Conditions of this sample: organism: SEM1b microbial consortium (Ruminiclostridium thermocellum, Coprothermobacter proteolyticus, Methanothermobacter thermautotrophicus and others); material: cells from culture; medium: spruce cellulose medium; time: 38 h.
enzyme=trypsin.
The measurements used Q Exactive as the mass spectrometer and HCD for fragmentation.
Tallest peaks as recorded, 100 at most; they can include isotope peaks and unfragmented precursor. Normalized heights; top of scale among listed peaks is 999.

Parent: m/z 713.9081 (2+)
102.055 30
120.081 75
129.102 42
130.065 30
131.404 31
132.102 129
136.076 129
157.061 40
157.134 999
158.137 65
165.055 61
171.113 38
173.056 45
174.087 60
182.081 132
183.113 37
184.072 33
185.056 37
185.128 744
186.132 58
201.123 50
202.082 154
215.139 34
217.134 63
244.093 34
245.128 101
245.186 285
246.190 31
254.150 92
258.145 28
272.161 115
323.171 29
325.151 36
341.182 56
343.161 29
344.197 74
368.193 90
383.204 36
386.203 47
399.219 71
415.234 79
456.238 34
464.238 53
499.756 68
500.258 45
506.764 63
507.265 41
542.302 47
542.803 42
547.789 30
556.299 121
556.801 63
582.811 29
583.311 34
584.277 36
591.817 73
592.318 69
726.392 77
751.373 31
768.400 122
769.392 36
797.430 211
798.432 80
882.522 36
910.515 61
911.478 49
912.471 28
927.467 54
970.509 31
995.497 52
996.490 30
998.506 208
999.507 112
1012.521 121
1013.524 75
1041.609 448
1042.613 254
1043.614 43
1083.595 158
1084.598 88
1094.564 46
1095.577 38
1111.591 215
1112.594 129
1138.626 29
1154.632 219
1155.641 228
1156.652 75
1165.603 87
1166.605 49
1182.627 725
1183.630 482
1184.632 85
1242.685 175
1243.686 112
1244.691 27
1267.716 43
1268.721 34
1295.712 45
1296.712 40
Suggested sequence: ALSNPERPFVAIL (prob. 0.99)
Modifications: none
Chemical formula: C66H107N17O18
Precursor mass error: +2.6 ppm
Bonds covered: 8 of 12
Protein: Phosphoglycerate kinase (pgk, A3DBQ0)
Location: 185-197
Protein's organism: Acetivibrio thermocellus
Cleavage: one end was not made by the enzyme
What each peak is:
132.102	y1
245.186	y2
1041.609	y9
1242.685	y11
185.128	b2
272.161	b3
386.203	b4
768.400	b7
1012.521	b9
506.764	b9(2+)
1111.591	b10
556.299	b10(2+)
1182.627	b11
591.817	b11(2+)
1295.712	b12
1138.626	y10-17
254.150	b3-18
368.193	b4-18
751.373	b7-17
995.497	b9-17
1094.564	b10-17
547.789	b10-17(2+)
1165.603	b11-17
582.811	b11-18(2+)
157.134	a2
1083.595	a10
1154.632	a11
1267.716	a12
171.113	int(VA)
174.087	int(SN-28)
183.113	int(LS-18)
184.072	int(SN-18)
201.123	int(LS)
202.082	int(SN)
217.134	int(PF-28)
245.128	int(PF)
344.197	int(PFV)
383.204	int(PER)
415.234	int(PFVA)
726.392	int(PERPFV)
102.055	immonium E
120.081	immonium F
158.137	a2 iso1
186.132	b2 iso1
246.190	y2 iso1
507.265	b9(2+) iso1
556.801	b10(2+) iso1
583.311	b11-18(2+) iso1
592.318	b11(2+) iso1
1013.524	b9 iso1
1042.613	y9 iso1
1043.614	y9 iso2
1084.598	a10 iso1
1112.594	b10 iso1
1155.641	a11 iso1
1156.652	a11 iso2
1166.605	b11-17 iso1
1183.630	b11 iso1
1184.632	b11 iso2
1243.686	y11 iso1
1244.691	y11 iso2
1268.721	a12 iso1
1296.712	b12 iso1